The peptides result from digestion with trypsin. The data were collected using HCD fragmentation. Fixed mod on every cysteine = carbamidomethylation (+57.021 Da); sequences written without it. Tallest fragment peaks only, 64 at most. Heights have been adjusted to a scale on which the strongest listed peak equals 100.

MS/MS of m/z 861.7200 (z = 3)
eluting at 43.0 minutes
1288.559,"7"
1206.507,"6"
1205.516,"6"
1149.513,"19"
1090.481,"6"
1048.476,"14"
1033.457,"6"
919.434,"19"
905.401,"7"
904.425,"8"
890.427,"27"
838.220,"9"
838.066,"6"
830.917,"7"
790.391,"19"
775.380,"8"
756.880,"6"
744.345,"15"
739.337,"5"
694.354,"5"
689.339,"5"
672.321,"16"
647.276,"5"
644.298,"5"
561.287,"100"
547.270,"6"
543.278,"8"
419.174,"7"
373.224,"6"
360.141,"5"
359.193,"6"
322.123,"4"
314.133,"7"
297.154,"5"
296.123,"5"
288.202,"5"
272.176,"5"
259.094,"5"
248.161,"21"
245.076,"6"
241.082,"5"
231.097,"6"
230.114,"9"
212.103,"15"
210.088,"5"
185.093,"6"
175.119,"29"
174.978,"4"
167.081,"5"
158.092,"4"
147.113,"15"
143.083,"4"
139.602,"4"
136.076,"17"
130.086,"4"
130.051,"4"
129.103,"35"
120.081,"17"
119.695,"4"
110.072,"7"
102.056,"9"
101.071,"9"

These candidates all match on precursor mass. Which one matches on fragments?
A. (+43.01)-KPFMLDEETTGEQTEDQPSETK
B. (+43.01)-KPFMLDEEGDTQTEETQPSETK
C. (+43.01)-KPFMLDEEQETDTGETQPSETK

B. b and y ions with a match: 9 for A, 15 for B and 11 for C.

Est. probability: 99%
Ions assigned: {"imm(Q)": 101.071, "imm(E)": 102.056, "imm(F)": 120.081, "y1-H2O": 129.103, "y1-NH3": 130.086, "y1": 147.113, "int PS-H2O": 167.081, "int PS": 185.093, "int TQ-H2O": 212.103, "int TQ": 230.114, "int TE": 231.097, "int EE-H2O": 241.082, "int DE": 245.076, "y2": 248.161, "int EE": 259.094, "int PSE-H2O": 296.123, "int PSE": 314.133, "y3-H2O": 359.193, "int TEE": 360.141, "y5-H2O": 543.278, "b4": 547.270, "y5": 561.287, "y6-NH3": 672.321, "y6": 689.339, "b6": 775.380, "y7": 790.391, "b7": 904.425, "y8": 919.434, "b8": 1033.457, "y9": 1048.476, "b9": 1090.481, "y10": 1149.513, "b10": 1205.516, "y21²⁺": 1206.507, "b11-H2O": 1288.559}